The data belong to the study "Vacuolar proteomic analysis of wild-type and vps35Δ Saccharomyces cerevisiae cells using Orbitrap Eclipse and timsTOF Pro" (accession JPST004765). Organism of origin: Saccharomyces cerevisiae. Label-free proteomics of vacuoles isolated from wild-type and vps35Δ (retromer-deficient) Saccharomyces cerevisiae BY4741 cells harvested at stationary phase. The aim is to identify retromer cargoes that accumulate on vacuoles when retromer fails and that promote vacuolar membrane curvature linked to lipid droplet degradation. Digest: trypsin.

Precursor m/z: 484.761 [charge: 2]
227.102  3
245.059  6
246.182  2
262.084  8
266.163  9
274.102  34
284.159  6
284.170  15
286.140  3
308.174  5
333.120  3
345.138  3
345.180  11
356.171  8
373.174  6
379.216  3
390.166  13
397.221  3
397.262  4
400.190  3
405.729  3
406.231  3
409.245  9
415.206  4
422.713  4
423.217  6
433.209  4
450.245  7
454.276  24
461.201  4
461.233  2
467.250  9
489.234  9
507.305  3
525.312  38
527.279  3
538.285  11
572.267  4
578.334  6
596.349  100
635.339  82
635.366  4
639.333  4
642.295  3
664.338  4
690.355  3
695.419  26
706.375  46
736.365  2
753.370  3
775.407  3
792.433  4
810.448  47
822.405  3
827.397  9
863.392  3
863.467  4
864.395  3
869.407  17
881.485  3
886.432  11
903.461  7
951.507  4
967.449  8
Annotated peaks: 284.170 y2 | 397.262 y3 | 454.276 y4 | 525.312 y5 | 596.349 y6 | 695.419 y7 | 810.448 y8 | 405.729 y8^2+ | 881.485 y9 | 274.102 b3 | 373.174 b4 | 572.267 b7 | 822.405 b9 | 792.433 y8-H2O | 397.221 y8-NH3^2+ | 863.467 y9-H2O | 286.140 internal ADV
Candidate peptides:
1) SADVAAGLHK: 0.99
Modified residues: none
Formula: C41H69N13O14
Matched intensity: 46%
Bonds covered: 9 of 9
Neutral mass: 967.507 Da
Order not shown by the fragments: none